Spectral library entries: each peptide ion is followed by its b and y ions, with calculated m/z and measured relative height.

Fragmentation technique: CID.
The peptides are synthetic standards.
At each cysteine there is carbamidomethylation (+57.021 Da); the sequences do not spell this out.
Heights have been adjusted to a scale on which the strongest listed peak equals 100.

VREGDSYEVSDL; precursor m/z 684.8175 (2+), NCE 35
247.129:10 (y2+)
256.177:2 (b2+)
334.161:19 (y3+)
385.219:3 (b3+)
404.185:1 (b7++)
433.229:9 (y4+)
442.241:2 (b4+)
468.707:8 (b8++)
518.241:18 (b9++)
557.268:7 (b5+)
561.757:19 (b10++)
562.272:19 (y5+)
619.270:100 (b11++)
635.283:4 (y11++)
644.300:6 (b6+)
725.335:2 (y6+)
807.363:12 (b7+)
812.367:3 (y7+)
927.394:1 (y8+)
936.406:35 (b8+)
984.416:1 (y9+)
1035.474:71 (b9+)
1113.458:2 (y10+)
1122.506:18 (b10+)
1237.533:4 (b11+)
1269.559:1 (y11+)

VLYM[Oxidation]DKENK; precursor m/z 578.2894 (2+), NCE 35
213.160:13 (b2+)
261.156:24 (y2+)
317.164:1 (y5++)
376.223:6 (b3+)
390.198:8 (y3+)
390.681:8 (y6++)
448.215:16 (b7++)
472.213:100 (y7++)
505.237:7 (b8++)
518.293:25 (y4+)
523.258:6 (b4+)
528.755:40 (y8++)
633.320:13 (y5+)
638.285:14 (b5+)
766.380:7 (b6+)
780.356:17 (y6+)
895.423:34 (b7+)
943.419:52 (y7+)
1009.466:24 (b8+)
1056.503:1 (y8+)

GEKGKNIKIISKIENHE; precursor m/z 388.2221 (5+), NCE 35
143.063:1 (y2++)
148.060:14 (y1+)
158.087:1 (b3++)
167.432:1 (b5+++)
187.071:8 (b2+)
200.085:9 (y3++)
205.447:1 (b6+++)
243.141:3 (b7+++)
250.645:3 (b5++)
257.133:2 (y6+++)
264.606:1 (y4++)
285.119:4 (y2+)
285.840:12 (b8+++)
286.143:12 (y7+++)
307.666:6 (b6++)
315.166:5 (b3+)
321.148:15 (y5++)
323.838:34 (y8+++)
361.533:38 (y9+++)
364.208:26 (b7++)
372.188:27 (b4+)
399.162:10 (y3+)
404.231:4 (y10+++)
428.256:36 (b8++)
428.712:100 (y7++)
432.938:16 (b12+++)
470.633:29 (b13+++)
479.940:27 (y12+++)
485.254:68 (y8++)
500.283:11 (b5+)
522.638:1 (y13+++)
528.205:11 (y4+)
541.340:48 (b10++)
541.646:48 (y14+++)
541.796:48 (y9++)
551.661:6 (b15+++)
584.344:1 (y15+++)
584.856:6 (b11++)
597.348:2 (b16+++)
605.843:4 (y10++)
614.326:2 (b6+)
627.358:2 (y16+++)
641.289:10 (y5+)
648.904:3 (b12++)
662.385:2 (y11++)
705.446:1 (b13++)
719.407:1 (y12++)
727.410:10 (b7+)
769.384:2 (y6+)
769.967:1 (b14++)
783.454:1 (y13++)
855.505:1 (b8+)
856.416:4 (y7+)

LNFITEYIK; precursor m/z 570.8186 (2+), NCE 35
228.134:36 (b2+)
260.197:2 (y2+)
276.655:1 (y4++)
327.179:1 (y5++)
375.203:31 (b3+)
383.721:1 (y6++)
423.260:6 (y3+)
457.255:5 (y7++)
488.287:13 (b4+)
514.277:3 (y8++)
552.303:11 (y4+)
589.334:2 (b5+)
653.350:85 (y5+)
718.377:2 (b6+)
766.435:54 (y6+)
881.440:2 (b7+)
913.503:100 (y7+)
994.524:6 (b8+)
1027.546:8 (y8+)

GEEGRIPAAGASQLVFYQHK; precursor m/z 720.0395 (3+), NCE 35
265.122:1 (b5++)
284.172:9 (y2+)
288.150:1 (y4++)
316.114:1 (b3+)
361.685:2 (y5++)
370.190:1 (b7++)
373.135:1 (b4+)
405.709:3 (b8++)
411.219:9 (y6++)
412.230:9 (y3+)
441.227:5 (b9++)
467.761:9 (y7++)
469.738:13 (b10++)
505.257:37 (b11++)
529.237:10 (b5+)
531.790:7 (y8++)
548.773:32 (b12++)
575.294:54 (y4+)
575.306:54 (y9++)
610.825:5 (y10++)
612.802:34 (b13++)
639.336:11 (y11++)
669.344:87 (b14++)
674.854:3 (y12++)
710.373:13 (y13++)
722.362:3 (y5+)
739.373:2 (b7+)
758.899:6 (y14++)
792.412:9 (b16++)
810.410:13 (b8+)
815.441:4 (y15++)
821.430:100 (y6+)
881.448:22 (b9+)
893.492:2 (y16++)
934.515:43 (y7+)
937.973:6 (b18++)
938.469:13 (b10+)
986.524:7 (y18++)
1006.503:34 (b19++)
1009.506:26 (b11+)
1062.573:11 (y8+)
1096.538:9 (b12+)
1149.605:12 (y9+)
1220.642:2 (y10+)
1224.597:9 (b13+)
1277.664:3 (y11+)
1337.681:5 (b14+)
1348.701:1 (y12+)
1419.738:1 (y13+)
1436.749:2 (b15+)
1516.791:1 (y14+)
1583.818:1 (b16+)

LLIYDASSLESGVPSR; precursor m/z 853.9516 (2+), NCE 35
262.151:1 (y2+)
340.259:1 (b3+)
359.204:74 (y3+)
422.730:1 (y8++)
458.272:6 (y4+)
466.246:1 (y9++)
503.323:1 (b4+)
509.762:1 (y10++)
515.294:10 (y5+)
545.280:1 (y11++)
602.326:19 (y6+)
602.794:19 (y12++)
618.350:2 (b5+)
684.326:1 (y13++)
689.387:4 (b6+)
731.368:18 (y7+)
740.868:3 (y14++)
776.419:3 (b7+)
797.410:1 (y15++)
844.452:9 (y8+)
863.451:1 (b8+)
931.484:10 (y9+)
976.535:6 (b9+)
1018.516:12 (y10+)
1089.553:7 (y11+)
1105.578:12 (b10+)
1192.610:7 (b11+)
1204.580:8 (y12+)
1249.631:6 (b12+)
1348.699:100 (b13+)
1367.644:9 (y13+)
1445.752:1 (b14+)
1480.728:2 (y14+)
1532.784:1 (b15+)
1593.812:1 (y15+)

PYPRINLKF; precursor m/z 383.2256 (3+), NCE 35
147.594:1 (y2++)
166.086:11 (y1+)
257.642:1 (b4++)
261.123:11 (b2+)
261.158:11 (y4++)
294.181:1 (y2+)
314.184:1 (b5++)
317.700:1 (y5++)
358.176:1 (b3+)
371.206:2 (b6++)
395.750:1 (y6++)
407.265:1 (y3+)
427.748:1 (b7++)
444.277:100 (y7++)
491.795:3 (b8++)
514.277:1 (b4+)
521.308:1 (y4+)
525.808:8 (y8++)
627.361:1 (b5+)
634.392:1 (y5+)
741.404:1 (b6+)
854.488:1 (b7+)
887.546:1 (y7+)

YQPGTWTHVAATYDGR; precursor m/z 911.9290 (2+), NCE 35
292.129:2 (b2+)
347.167:1 (y3+)
389.182:1 (b3+)
446.203:1 (b4+)
486.222:1 (b8++)
495.244:1 (y9++)
510.231:2 (y4+)
547.251:2 (b5+)
571.275:1 (b10++)
611.278:4 (y5+)
638.807:1 (y11++)
657.317:1 (b12++)
682.315:5 (y6+)
689.331:2 (y12++)
738.849:1 (b13++)
753.353:11 (y7+)
766.368:100 (y14++)
796.362:2 (b14++)
824.873:1 (b15++)
830.397:1 (y15++)
834.378:1 (b7+)
852.421:5 (y8+)
971.437:2 (b8+)
989.480:7 (y9+)
1070.505:5 (b9+)
1090.528:7 (y10+)
1141.542:3 (b10+)
1212.580:2 (b11+)
1276.607:4 (y11+)
1313.627:1 (b12+)
1377.655:2 (y12+)
1434.676:1 (y13+)
1476.691:1 (b13+)
1531.729:12 (y14+)
1591.718:3 (b14+)
1648.739:1 (b15+)
1659.787:1 (y15+)

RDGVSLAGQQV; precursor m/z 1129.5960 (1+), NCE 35
329.157:1 (b3+)
428.225:4 (b4+)
502.262:5 (y5+)
515.257:8 (b5+)
615.346:3 (y6+)
628.341:16 (b6+)
699.378:16 (b7+)
702.378:5 (y7+)
756.400:32 (b8+)
858.468:13 (y9+)
884.458:45 (b9+)
973.495:8 (y10+)
1012.517:100 (b10+)

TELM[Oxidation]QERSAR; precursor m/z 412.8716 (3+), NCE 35
167.098:1 (y3++)
175.119:1 (y1+)
231.098:19 (b2+)
245.148:1 (y4++)
246.156:1 (y2+)
309.670:2 (y5++)
344.182:2 (b3+)
373.699:5 (y6++)
447.217:16 (y7++)
452.713:1 (b7++)
491.217:1 (b4+)
496.229:2 (b8++)
503.759:100 (y8++)
531.748:1 (b9++)
568.280:12 (y9++)
618.332:1 (y5+)
619.276:1 (b5+)
746.390:1 (y6+)
748.318:1 (b6+)

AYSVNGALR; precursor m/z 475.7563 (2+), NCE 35
175.119:4 (y1+)
235.108:41 (b2+)
265.656:1 (y5++)
288.203:7 (y2+)
315.190:1 (y6++)
322.140:15 (b3+)
358.706:5 (y7++)
359.240:8 (y3+)
416.262:17 (y4+)
421.208:9 (b4+)
440.238:6 (y8++)
530.305:41 (y5+)
535.251:5 (b5+)
592.273:1 (b6+)
629.373:16 (y6+)
663.310:1 (b7+)
716.405:100 (y7+)
776.394:2 (b8+)
879.468:1 (y8+)

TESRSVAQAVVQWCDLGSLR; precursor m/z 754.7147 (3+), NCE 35
231.098:1 (b2+)
273.174:1 (y5++)
281.135:1 (b5++)
288.203:19 (y2+)
318.130:2 (b3+)
366.188:5 (b7++)
375.235:50 (y3+)
430.217:12 (b8++)
432.257:68 (y4+)
465.736:33 (b9++)
474.231:9 (b4+)
515.270:64 (b10++)
545.341:24 (y5+)
561.263:7 (b5+)
564.804:67 (b11++)
567.772:20 (y9++)
617.306:42 (y10++)
628.833:52 (b12++)
660.331:61 (b6+)
660.367:61 (y6+)
666.840:11 (y11++)
702.359:15 (y12++)
721.873:100 (b13++)
731.368:21 (b7+)
766.388:2 (y13++)
801.906:41 (y14++)
820.398:88 (y7+)
851.441:11 (y15++)
859.402:44 (b15++)
859.427:44 (b8+)
894.957:13 (y16++)
915.944:45 (b16++)
930.464:32 (b9+)
944.455:82 (b17++)
987.971:29 (b18++)
1006.477:87 (y8+)
1016.523:13 (y18++)
1029.532:38 (b10+)
1044.513:76 (b19++)
1128.601:22 (b11+)
1134.536:72 (y9+)
1233.604:32 (y10+)
1256.659:16 (b12+)
1332.673:6 (y11+)
1442.739:2 (b13+)

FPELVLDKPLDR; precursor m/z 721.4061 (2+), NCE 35
245.128:6 (b2+)
290.146:1 (y2+)
372.206:1 (y6++)
374.171:13 (b3+)
403.230:1 (y3+)
428.748:3 (y7++)
478.282:4 (y8++)
487.255:13 (b4+)
500.283:43 (y4+)
520.295:1 (b9++)
534.824:16 (y9++)
576.837:1 (b10++)
586.324:23 (b5+)
599.346:10 (y10++)
628.378:100 (y5+)
634.350:1 (b11++)
647.872:54 (y11++)
699.408:16 (b6+)
743.405:38 (y6+)
814.435:40 (b7+)
856.489:74 (y7+)
942.529:13 (b8+)
955.557:44 (y8+)
1039.582:1 (b9+)
1068.641:18 (y9+)
1152.666:1 (b10+)
1197.684:12 (y10+)
1267.693:18 (b11+)
1294.737:1 (y11+)

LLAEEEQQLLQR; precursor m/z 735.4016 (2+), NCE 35
227.175:11 (b2+)
298.213:7 (b3+)
303.178:55 (y2+)
393.235:1 (y6++)
416.262:100 (y3+)
427.255:14 (b4+)
457.756:1 (y7++)
522.278:4 (y8++)
529.346:74 (y4+)
556.298:14 (b5+)
586.799:3 (y9++)
622.318:49 (y10++)
657.404:53 (y5+)
678.859:8 (y11++)
685.340:20 (b6+)
785.463:49 (y6+)
813.399:19 (b7+)
914.505:52 (y7+)
941.457:46 (b8+)
1043.548:50 (y8+)
1054.542:73 (b9+)
1167.626:63 (b10+)
1172.591:27 (y9+)
1243.628:35 (y10+)
1295.684:41 (b11+)
1356.712:1 (y11+)